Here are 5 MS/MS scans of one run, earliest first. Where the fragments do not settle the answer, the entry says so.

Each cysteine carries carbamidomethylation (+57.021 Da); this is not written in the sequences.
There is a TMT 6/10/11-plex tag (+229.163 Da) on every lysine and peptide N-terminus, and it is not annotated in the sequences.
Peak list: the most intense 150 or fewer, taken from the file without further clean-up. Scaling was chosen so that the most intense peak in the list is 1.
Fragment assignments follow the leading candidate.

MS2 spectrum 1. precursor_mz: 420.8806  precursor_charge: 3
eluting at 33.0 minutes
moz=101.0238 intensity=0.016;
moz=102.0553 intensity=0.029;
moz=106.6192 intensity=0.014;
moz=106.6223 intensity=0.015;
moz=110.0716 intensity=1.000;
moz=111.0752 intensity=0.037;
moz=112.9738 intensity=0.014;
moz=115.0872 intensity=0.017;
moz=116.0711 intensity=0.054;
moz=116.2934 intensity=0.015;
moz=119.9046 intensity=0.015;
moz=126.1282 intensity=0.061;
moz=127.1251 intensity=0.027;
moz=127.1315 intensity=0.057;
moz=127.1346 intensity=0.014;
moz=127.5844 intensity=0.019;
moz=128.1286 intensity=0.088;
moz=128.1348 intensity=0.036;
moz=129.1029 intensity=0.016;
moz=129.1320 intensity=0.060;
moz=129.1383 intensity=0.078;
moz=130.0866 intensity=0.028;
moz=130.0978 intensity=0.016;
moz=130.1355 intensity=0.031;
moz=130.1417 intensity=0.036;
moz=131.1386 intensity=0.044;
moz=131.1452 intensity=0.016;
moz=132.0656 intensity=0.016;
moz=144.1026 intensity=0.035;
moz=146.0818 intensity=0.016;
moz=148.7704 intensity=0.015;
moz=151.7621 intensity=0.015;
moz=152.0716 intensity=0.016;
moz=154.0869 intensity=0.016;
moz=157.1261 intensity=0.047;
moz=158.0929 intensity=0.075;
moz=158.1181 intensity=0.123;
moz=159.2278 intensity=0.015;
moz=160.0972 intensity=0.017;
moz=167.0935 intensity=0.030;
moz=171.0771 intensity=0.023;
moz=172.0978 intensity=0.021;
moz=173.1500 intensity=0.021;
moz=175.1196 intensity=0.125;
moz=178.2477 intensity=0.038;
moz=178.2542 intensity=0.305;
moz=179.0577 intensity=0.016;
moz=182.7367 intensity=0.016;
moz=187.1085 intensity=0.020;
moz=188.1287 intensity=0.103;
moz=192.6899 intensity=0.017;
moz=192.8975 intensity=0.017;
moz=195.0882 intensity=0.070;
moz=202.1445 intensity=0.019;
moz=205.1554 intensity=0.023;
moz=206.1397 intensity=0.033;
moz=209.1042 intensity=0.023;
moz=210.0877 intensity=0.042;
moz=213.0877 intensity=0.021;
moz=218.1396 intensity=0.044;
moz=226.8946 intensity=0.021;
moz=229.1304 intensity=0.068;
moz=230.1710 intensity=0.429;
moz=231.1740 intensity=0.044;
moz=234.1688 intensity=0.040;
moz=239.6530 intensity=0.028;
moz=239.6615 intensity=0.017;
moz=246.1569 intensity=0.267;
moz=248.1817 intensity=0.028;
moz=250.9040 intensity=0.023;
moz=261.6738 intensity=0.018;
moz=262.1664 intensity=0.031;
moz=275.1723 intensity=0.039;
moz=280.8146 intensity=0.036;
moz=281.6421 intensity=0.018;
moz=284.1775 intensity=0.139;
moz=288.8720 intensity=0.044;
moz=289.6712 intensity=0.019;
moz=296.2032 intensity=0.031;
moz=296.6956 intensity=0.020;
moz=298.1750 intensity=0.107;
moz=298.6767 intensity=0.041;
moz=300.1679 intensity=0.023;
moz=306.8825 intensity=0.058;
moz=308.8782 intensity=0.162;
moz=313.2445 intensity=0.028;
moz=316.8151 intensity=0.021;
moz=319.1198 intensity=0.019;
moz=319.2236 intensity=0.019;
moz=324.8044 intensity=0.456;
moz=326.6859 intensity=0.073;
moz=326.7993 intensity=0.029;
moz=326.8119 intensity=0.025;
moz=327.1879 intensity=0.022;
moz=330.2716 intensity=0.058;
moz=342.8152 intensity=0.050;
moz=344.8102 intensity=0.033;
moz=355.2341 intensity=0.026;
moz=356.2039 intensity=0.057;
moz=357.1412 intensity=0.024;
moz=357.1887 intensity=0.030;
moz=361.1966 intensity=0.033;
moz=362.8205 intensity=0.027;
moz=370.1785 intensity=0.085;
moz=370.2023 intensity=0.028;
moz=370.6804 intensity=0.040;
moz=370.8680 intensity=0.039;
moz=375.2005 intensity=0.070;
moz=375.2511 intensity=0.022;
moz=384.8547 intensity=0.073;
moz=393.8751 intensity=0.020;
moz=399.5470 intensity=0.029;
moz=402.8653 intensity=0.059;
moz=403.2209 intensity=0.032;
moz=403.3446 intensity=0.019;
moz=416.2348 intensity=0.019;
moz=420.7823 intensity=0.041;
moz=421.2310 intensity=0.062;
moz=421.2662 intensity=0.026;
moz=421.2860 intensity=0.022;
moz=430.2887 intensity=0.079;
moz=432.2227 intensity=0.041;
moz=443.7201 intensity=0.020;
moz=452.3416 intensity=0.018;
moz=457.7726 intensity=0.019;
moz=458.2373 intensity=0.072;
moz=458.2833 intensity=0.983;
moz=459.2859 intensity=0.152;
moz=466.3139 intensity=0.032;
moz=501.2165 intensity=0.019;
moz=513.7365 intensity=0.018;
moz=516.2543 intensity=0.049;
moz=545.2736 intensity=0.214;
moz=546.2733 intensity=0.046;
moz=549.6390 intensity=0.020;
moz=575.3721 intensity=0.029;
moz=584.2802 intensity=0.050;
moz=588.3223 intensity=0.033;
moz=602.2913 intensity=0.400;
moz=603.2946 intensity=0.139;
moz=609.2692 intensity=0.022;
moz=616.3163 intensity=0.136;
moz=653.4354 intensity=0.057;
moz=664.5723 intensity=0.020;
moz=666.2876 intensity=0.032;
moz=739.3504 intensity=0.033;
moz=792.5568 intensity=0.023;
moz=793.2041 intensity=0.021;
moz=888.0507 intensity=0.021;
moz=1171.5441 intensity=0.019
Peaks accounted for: none
Possible sequences: no reliable match

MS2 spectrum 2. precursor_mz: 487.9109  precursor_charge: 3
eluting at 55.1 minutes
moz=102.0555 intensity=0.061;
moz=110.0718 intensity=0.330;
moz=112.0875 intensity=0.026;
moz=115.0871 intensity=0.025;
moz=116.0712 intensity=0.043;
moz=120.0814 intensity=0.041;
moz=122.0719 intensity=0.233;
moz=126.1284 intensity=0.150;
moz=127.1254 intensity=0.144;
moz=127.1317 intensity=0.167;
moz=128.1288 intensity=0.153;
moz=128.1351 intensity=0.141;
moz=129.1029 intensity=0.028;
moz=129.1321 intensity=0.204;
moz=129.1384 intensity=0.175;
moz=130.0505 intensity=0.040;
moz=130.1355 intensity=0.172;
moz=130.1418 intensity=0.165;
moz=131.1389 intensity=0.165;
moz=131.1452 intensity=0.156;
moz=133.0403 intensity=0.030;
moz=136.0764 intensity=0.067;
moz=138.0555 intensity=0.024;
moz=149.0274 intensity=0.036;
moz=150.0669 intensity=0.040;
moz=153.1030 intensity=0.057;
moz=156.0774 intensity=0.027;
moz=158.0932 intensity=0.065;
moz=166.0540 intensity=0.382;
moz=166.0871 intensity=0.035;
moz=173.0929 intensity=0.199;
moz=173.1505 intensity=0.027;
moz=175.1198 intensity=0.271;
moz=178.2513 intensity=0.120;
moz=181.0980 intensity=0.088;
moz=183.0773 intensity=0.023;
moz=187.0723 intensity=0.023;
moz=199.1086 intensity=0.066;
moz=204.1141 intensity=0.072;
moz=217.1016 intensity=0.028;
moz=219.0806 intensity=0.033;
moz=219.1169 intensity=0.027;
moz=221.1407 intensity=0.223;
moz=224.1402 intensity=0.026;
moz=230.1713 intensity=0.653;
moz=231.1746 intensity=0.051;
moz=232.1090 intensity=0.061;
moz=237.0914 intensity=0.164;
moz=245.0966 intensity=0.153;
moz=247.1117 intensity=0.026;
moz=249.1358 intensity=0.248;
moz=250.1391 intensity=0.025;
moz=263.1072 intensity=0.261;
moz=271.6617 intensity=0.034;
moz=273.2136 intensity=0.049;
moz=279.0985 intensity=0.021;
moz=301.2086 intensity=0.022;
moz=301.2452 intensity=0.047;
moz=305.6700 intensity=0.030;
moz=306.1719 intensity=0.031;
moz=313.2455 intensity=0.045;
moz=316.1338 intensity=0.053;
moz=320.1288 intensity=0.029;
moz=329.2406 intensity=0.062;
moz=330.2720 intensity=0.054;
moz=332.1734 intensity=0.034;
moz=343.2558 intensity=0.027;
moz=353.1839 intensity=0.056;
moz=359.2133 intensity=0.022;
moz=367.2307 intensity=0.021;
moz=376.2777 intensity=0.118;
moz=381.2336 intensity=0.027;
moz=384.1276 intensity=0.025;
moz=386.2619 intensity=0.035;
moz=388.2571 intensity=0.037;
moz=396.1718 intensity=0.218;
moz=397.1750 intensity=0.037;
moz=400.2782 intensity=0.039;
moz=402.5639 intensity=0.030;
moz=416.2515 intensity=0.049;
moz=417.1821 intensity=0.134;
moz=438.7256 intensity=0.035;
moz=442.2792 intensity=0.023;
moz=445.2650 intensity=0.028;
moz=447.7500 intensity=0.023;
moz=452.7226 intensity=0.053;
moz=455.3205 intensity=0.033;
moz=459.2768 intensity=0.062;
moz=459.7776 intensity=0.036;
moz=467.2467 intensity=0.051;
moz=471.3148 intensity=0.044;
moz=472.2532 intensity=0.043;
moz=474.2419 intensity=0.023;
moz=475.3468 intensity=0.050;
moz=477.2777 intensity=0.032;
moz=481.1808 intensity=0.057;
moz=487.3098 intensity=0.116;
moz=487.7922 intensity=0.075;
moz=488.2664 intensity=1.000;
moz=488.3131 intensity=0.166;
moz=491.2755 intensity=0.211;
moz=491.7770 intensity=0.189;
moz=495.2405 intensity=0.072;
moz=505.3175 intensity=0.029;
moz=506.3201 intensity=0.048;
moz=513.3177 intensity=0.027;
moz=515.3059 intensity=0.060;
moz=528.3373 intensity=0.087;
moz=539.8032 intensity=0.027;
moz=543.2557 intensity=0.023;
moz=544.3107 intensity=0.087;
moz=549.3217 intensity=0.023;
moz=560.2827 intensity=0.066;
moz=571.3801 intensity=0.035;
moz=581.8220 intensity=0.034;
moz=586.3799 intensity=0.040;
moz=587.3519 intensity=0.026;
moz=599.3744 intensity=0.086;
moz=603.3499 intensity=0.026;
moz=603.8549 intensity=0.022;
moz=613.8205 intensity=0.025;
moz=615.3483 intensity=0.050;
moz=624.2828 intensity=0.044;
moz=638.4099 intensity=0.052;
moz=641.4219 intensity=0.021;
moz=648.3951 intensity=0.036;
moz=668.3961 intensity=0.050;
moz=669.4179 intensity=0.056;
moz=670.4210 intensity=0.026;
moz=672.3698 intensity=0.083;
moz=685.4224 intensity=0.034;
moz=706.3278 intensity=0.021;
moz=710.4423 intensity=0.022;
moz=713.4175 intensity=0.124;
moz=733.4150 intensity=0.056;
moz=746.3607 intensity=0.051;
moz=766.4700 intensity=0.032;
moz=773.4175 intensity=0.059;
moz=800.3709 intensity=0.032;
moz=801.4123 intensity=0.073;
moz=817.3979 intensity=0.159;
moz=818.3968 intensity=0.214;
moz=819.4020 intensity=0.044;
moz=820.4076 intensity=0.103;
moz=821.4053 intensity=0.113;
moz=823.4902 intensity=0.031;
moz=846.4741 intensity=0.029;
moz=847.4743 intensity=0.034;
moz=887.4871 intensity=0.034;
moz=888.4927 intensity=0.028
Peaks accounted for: none
Possible sequences: not identified

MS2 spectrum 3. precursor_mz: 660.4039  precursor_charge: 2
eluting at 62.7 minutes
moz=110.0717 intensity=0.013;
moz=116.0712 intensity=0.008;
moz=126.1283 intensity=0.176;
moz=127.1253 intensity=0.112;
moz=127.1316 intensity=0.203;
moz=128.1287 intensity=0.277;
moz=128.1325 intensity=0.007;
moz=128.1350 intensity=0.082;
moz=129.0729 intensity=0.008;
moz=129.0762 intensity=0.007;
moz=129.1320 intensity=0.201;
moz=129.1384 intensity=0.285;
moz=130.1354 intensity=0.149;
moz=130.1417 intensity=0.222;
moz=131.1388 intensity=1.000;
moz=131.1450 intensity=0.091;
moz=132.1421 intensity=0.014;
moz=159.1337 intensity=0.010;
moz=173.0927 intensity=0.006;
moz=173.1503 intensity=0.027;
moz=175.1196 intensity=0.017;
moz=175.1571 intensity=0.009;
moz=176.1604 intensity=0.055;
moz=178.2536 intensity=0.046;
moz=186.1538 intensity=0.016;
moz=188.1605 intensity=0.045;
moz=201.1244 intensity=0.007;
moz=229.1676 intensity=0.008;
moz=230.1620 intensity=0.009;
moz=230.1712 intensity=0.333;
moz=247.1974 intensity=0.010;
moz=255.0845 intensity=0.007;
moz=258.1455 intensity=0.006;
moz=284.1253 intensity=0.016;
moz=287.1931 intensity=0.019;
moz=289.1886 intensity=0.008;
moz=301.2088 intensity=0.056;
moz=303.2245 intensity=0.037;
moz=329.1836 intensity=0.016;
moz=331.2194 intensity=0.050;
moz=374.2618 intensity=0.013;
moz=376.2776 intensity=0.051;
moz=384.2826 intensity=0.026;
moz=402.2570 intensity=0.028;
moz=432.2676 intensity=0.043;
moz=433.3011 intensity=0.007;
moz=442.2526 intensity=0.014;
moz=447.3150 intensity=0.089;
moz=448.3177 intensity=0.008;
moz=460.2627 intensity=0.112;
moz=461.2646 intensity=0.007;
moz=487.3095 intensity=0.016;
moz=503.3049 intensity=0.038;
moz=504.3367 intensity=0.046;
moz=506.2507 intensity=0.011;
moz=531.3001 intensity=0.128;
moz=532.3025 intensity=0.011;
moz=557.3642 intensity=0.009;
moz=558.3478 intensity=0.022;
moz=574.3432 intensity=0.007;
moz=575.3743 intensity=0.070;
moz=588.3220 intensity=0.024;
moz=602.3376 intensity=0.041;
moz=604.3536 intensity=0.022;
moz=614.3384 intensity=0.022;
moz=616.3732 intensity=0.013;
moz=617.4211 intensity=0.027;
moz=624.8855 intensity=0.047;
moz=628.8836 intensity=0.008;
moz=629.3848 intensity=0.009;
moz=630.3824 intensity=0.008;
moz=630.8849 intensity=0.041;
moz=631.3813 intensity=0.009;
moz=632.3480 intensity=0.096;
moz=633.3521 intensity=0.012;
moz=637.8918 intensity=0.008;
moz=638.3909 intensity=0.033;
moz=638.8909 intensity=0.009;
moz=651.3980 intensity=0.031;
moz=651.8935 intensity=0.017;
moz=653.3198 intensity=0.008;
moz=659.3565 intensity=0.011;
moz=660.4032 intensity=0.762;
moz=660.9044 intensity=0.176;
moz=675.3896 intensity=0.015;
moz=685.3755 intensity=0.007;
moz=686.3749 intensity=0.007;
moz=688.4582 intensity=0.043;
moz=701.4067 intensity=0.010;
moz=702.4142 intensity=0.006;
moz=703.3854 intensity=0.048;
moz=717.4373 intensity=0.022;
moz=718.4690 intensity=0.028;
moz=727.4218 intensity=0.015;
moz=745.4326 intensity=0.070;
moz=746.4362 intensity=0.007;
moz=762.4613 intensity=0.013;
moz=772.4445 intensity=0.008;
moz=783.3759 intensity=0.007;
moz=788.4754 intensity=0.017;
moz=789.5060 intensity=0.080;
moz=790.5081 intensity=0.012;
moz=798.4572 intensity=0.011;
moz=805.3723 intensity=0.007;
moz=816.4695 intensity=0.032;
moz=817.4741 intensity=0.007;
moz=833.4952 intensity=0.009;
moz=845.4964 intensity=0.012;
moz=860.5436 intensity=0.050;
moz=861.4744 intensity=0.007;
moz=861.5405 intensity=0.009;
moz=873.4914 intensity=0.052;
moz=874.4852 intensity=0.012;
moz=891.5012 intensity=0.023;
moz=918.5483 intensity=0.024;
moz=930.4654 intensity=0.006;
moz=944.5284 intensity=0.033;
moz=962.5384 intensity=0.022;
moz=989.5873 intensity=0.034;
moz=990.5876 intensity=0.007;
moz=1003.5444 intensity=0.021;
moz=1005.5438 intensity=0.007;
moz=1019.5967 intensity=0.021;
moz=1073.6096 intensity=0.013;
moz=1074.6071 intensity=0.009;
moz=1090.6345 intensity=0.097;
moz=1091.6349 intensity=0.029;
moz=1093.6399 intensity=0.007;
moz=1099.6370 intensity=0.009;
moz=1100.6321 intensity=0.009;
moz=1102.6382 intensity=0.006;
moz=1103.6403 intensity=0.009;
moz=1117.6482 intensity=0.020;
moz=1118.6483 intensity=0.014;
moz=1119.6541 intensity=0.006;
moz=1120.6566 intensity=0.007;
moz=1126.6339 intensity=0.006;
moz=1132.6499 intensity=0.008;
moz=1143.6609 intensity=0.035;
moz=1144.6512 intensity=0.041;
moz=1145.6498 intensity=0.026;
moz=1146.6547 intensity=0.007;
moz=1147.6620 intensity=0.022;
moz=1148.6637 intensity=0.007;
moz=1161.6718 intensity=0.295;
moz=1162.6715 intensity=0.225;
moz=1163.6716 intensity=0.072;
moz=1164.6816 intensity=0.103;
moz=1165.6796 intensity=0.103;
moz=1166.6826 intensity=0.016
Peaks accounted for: 126.1283 reporter, 127.1253 reporter, 127.1316 reporter, 128.1287 reporter, 128.1325 reporter, 128.1350 reporter, 129.1320 reporter, 129.1384 reporter, 130.1354 reporter, 130.1417 reporter, 131.1388 reporter, 131.1450 reporter, 132.1421 reporter iso1, 230.1712 intact tag, 301.2088 b1, 374.2618 a2, 376.2776 y1, 402.2570 b2, 447.3150 y2, 448.3177 y2 iso1, 651.3980 precursor-H2O++, 651.8935 precursor-H2O++ iso1, 660.4032 precursor++, 660.9044 precursor++ iso1, 845.4964 a6, 873.4914 b6, 918.5483 y6, 944.5284 b7, 1019.5967 y7
Possible sequences:
1. ATQETLAK (prob. 25%)
2. ATEQTLAK (prob. 10%)
3. none of these (prob. 65%)

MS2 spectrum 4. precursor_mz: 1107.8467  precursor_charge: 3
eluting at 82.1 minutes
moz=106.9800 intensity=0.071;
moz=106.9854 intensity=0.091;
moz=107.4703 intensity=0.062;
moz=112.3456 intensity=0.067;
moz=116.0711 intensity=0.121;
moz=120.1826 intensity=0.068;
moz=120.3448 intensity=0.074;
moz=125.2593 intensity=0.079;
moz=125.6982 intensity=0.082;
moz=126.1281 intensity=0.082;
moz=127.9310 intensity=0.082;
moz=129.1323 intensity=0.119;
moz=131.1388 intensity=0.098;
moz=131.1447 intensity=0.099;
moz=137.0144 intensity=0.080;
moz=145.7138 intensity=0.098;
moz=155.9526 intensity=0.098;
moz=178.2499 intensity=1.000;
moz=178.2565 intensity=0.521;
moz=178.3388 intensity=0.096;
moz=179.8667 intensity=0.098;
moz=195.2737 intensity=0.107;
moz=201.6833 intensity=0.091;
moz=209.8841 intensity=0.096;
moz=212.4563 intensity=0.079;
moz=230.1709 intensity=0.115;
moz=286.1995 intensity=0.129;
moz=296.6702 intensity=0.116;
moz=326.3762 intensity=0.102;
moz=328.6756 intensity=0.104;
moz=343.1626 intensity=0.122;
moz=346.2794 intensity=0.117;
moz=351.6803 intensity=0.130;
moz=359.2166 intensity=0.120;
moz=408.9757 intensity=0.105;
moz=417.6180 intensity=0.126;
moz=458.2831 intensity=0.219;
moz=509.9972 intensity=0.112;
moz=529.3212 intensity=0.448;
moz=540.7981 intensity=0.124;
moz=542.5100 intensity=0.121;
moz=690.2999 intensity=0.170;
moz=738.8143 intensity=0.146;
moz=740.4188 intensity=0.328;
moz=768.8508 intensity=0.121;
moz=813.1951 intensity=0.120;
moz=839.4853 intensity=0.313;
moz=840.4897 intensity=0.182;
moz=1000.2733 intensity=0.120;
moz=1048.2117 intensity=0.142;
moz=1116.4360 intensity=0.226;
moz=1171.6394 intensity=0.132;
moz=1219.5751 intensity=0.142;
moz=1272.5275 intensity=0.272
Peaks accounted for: 126.1281 reporter, 129.1323 reporter, 131.1388 reporter, 131.1447 reporter, 230.1709 intact tag, 359.2166 b1, 458.2831 b2, 529.3212 b3, 690.2999 y7-CH4SO, 740.4188 b5, 839.4853 b6, 840.4897 b6 iso1, 1116.4360 y10-CH4SO, 1171.6394 b9, 1272.5275 y12-CH4SO
Possible sequences:
1. EVAPNVFGQAGPTCVTQGVCHEGAM[+15.9949]SCGR (prob. 60%)
2. none of these (prob. 40%)

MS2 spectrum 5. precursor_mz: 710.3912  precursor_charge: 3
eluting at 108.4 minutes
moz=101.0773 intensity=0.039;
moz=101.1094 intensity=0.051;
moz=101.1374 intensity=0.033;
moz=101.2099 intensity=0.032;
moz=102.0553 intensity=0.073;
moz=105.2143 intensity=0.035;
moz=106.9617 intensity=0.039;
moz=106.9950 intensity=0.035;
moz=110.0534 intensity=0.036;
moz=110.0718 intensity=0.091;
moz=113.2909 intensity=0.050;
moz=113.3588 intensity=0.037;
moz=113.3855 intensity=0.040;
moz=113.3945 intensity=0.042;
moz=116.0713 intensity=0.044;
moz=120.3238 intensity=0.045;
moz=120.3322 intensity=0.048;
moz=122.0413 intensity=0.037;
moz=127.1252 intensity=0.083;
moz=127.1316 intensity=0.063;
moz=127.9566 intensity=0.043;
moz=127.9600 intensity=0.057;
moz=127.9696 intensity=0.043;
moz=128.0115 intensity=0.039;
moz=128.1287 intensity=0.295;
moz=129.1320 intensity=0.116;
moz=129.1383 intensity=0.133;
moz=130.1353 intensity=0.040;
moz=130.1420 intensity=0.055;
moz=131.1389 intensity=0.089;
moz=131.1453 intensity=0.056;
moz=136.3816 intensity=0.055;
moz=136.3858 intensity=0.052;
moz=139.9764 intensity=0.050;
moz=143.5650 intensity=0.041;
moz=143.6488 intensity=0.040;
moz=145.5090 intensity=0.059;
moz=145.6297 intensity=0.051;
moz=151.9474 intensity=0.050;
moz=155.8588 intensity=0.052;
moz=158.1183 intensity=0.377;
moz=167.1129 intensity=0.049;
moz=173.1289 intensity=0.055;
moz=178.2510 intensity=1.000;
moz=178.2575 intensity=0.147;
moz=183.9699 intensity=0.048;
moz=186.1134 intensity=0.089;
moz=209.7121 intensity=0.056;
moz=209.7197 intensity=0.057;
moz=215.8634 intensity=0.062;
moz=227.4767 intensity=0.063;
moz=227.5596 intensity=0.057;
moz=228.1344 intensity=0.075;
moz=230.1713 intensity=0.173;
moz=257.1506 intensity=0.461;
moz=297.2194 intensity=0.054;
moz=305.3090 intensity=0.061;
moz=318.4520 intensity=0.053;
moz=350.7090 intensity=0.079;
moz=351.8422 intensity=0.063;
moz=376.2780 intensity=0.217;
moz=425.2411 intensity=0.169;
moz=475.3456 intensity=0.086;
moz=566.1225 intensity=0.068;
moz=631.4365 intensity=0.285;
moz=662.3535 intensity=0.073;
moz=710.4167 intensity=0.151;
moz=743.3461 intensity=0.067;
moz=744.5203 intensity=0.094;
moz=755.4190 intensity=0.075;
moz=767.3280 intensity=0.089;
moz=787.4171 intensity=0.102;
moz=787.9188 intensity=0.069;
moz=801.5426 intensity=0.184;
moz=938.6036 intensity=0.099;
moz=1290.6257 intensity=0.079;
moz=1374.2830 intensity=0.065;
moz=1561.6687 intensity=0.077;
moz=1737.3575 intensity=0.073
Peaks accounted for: none
Possible sequences: no confident match

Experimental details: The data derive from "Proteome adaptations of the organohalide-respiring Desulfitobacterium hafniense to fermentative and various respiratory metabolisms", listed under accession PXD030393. The sample was obtained from Desulfitobacterium hafniense DCB-2. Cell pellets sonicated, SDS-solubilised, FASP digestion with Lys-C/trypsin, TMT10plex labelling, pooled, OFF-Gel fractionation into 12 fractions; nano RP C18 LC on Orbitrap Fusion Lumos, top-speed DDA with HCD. Conditions of this sample: strain: DCB-2; material: cells; extract: OFF-Gel peptide fraction; fraction: 05. enzyme=trypsin. Instrument: Orbitrap Fusion Lumos; fragmentation: HCD.